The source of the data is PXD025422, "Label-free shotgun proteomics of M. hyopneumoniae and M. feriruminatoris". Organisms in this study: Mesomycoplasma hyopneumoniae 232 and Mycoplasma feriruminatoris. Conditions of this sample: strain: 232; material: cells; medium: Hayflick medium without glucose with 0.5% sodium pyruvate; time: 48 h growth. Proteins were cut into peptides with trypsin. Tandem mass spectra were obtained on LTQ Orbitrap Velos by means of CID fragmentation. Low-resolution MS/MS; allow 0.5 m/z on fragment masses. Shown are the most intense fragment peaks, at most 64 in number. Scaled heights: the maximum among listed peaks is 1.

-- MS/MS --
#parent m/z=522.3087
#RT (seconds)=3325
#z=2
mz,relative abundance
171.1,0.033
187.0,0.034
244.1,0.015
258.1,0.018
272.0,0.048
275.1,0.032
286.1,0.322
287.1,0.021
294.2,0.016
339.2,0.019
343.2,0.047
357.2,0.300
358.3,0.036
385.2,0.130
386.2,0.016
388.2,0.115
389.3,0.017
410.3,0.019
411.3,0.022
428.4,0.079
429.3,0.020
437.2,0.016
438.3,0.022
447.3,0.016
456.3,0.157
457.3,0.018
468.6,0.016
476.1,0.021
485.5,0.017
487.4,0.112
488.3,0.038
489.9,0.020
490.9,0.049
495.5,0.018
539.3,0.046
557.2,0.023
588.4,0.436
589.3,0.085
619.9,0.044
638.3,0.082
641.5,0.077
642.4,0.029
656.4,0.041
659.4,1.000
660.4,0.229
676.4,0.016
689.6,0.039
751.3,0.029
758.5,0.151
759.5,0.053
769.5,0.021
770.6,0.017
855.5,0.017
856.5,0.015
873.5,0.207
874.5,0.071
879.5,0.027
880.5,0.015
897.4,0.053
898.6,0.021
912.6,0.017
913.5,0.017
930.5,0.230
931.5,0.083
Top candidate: IGDVATVLQK (prob. 99%)
Modifications: none
Monoisotopic mass: 1042.6023 Da
Precursor mass error: +0.6 ppm
Intensity explained: 84%
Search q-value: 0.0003
From protein: Potassium uptake protein (ktrA, Q5ZZZ4)
Taxon: Mesomycoplasma hyopneumoniae
Observed mass: 1042.603 Da
Residues whose order the peaks leave open: none
Explained peaks: 275.1 is y2; 388.2 is y3; 487.4 is y4; 588.4 is y5; 659.4 is y6; 758.5 is y7; 873.5 is y8; 930.5 is y9; 171.1 is b2; 286.1 is b3; 385.2 is b4; 456.3 is b5; 557.2 is b6; 656.4 is b7; 769.5 is b8; 897.4 is b9; 641.5 is y6-H2O; 438.3 is b5-H2O; 539.3 is b6-H2O; 638.3 is b7-H2O; 879.5 is b9-H2O; 357.2 is a4; 386.2 is b4 isotope; 389.3 is y3 isotope; 457.3 is b5 isotope; 488.3 is y4 isotope; 589.3 is y5 isotope; 660.4 is y6 isotope; 759.5 is y7 isotope; 874.5 is y8 isotope; 898.6 is b9 isotope; 931.5 is y9 isotope